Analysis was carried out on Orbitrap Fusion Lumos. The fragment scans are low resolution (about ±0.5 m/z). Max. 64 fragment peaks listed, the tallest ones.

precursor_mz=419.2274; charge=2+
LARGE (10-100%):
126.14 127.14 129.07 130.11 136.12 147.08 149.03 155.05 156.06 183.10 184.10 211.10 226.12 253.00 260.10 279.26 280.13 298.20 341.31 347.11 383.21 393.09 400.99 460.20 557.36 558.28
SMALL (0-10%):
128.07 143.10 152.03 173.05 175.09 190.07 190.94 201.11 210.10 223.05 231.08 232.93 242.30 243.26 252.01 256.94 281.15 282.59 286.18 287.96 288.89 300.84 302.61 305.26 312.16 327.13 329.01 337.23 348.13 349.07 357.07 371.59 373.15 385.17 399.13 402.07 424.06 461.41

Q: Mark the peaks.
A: 147.08 is y1 +K; 260.10 is y2 +I; 347.11 is y3 +S; 460.20 is y4 +L; 557.36 is y5 +P; 279.26 is y5²⁺; 129.07 is y1-H2O; 183.10 is b2-H3PO4; 393.09 is b4-H3PO4; 253.00 is a2; 558.28 is y5+i

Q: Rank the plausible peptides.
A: S[Phospho]IPLSIK (0.99)